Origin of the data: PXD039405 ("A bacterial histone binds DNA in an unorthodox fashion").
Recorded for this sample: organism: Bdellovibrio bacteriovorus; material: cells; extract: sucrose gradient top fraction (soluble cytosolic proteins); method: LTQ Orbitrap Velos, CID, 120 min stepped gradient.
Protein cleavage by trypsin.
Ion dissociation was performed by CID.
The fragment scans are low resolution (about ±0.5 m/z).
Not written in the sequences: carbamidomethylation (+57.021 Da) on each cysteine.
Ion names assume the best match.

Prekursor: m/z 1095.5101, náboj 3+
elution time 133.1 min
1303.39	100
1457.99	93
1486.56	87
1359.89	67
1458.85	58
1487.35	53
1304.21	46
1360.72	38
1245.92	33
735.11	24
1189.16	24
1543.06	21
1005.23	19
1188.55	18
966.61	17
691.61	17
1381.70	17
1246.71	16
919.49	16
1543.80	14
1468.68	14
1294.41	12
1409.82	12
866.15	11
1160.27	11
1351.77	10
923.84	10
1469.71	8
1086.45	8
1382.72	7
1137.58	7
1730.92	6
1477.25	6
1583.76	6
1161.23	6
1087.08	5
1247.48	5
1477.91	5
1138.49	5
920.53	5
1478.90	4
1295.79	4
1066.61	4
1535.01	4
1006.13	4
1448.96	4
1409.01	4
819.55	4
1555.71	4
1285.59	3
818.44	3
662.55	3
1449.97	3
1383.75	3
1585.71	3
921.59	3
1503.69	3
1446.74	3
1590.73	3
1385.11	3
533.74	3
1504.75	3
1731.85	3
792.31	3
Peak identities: 818.44 is y6 | 919.49 is y7 | 1066.61 is y8 | 1137.58 is y9 | 1381.70 is y11 | 691.61 is y11^2 | 1468.68 is y12 | 735.11 is y12^2 | 1583.76 is y13 | 1730.92 is y14 | 866.15 is y14^2 | 923.84 is y15^2 | 1005.23 is y16^2 | 1086.45 is y17^2 | 1160.27 is y18^2 | 1188.55 is y19^2 | 1245.92 is y20^2 | 1303.39 is y21^2 | 1359.89 is y22^2 | 1457.99 is y24^2 | 1486.56 is y25^2 | 1543.06 is y26^2 | 966.61 is b10 | 1477.25 is y25-H2O^2 | 662.55 is b7-H2O | 1294.41 is y21-H2O^2 or y21-NH3^2 | 920.53 is y7 M+1 | 1138.49 is y9 M+1 | 1382.72 is y11 M+1 | 1469.71 is y12 M+1 | 1731.85 is y14 M+1
First choice: VTIGPVIDNGFYYDFDSPFAFTEEHFEK
Estimated confidence: 99%
Mods: none
Chemical formula: C156H210N32O47
Calculated monoisotopic mass: 3283.5026 Da
Error: +1.8 ppm
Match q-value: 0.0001
Protein match: Threonine--tRNA ligase (thrS, Q6MML0)
Protein positions: 98-125
Taxon: Bdellovibrio bacteriovorus
Precursor neutral mass: 3283.508 Da